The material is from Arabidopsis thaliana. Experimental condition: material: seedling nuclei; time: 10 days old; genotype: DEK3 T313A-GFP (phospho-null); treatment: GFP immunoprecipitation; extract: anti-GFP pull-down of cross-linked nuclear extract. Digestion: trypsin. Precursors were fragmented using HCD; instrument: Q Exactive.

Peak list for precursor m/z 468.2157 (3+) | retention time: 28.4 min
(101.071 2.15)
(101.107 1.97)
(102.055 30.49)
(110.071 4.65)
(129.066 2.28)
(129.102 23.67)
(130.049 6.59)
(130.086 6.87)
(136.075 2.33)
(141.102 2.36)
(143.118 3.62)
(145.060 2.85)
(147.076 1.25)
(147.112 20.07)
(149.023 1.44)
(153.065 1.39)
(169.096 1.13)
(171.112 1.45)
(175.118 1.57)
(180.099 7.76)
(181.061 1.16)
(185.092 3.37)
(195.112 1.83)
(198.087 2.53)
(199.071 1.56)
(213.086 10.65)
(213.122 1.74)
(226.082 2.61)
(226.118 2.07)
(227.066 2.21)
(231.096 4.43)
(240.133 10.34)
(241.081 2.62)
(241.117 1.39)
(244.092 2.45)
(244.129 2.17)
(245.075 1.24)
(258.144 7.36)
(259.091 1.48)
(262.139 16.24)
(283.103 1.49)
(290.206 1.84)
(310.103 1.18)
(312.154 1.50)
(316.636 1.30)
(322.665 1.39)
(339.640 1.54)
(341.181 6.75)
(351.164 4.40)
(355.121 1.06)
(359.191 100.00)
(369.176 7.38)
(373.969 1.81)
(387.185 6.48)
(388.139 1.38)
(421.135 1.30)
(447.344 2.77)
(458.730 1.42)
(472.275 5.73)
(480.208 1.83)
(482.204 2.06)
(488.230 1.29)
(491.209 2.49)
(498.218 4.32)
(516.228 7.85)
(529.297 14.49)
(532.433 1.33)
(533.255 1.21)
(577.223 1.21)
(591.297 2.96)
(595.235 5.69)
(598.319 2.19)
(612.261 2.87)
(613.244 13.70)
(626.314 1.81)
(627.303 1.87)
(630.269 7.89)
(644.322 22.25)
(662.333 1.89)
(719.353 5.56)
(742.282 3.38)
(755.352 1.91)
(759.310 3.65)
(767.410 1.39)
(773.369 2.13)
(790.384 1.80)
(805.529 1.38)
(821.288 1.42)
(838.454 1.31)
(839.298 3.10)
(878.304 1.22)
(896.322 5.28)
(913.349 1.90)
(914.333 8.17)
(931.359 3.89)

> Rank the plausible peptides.
KEEENEN[Deamidated]GIPDK
P(correct): 0.99
Competing matches: none close

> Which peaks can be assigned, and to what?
{"147.112": "y1", "262.139": "y2", "359.191": "y3", "180.099": "y3²⁺", "472.275": "y4", "529.297": "y5", "644.322": "y6", "322.665": "y6²⁺", "773.369": "y7", "258.144": "b2", "387.185": "b3", "516.228": "b4", "630.269": "b5", "759.310": "b6", "931.359": "b8", "129.102": "y1-H2O", "130.086": "y1-NH3", "244.129": "y2-H2O", "341.181": "y3-H2O", "626.314": "y6-H2O", "755.352": "y7-H2O", "240.133": "b2-H2O", "241.117": "b2-NH3", "369.176": "b3-H2O", "185.092": "b3-H2O²⁺", "498.218": "b4-H2O", "612.261": "b5-H2O", "613.244": "b5-NH3", "742.282": "b6-NH3", "913.349": "b8-H2O", "914.333": "b8-NH3", "101.107": "a1", "488.230": "a4", "143.118": "GI-CO internal", "171.112": "GI internal", "213.086": "PD internal", "226.082": "EN-H2O internal", "227.066": "EN[Deamidated]-H2O internal", "231.096": "EE-CO internal", "241.081": "EE-H2O internal", "244.092": "EN internal", "245.075": "EN[Deamidated] internal", "259.091": "EE internal", "102.055": "Imm-E"}